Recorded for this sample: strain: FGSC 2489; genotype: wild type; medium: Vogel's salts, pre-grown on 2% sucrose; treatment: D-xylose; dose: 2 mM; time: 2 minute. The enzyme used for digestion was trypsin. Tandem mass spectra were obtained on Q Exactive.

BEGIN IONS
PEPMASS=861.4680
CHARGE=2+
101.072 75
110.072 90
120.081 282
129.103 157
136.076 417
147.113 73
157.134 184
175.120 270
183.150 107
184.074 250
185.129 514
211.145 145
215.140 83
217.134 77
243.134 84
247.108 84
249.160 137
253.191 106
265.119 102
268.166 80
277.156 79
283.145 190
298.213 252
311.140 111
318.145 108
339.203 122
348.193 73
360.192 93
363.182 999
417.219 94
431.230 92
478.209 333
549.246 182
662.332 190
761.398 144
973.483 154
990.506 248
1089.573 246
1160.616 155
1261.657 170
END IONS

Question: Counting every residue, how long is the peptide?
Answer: Length: 16 residues.

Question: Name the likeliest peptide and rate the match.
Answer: LALYTAVQTVLAN[Deamidated]GMR [99%]

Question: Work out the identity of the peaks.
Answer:
ion	m/z
immonium Q	101.072
immonium Y	136.076
a2	157.134
y1	175.120
b2	185.129
internal YT-H2O	247.108
internal LY-CO	249.160
internal YT	265.119
internal LY	277.156
b3	298.213
internal ALY	348.193
y3	363.182
y4	478.209
y5	549.246
y6	662.332
y7	761.398
y9-NH3	973.483
y9	990.506
y10	1089.573
y11	1160.616
y12	1261.657

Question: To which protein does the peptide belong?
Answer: arginine--tRNA ligase (NCU08195, Q7S3P2), residues 709 to 724.

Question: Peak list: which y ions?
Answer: y1, y3, y4, y5, y6, y7, y9, y10, y11 and y12.

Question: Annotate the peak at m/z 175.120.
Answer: The peak at m/z 175.120 is y1: the last residue (R), charge 1+.

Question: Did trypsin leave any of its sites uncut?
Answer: Missed sites: 0.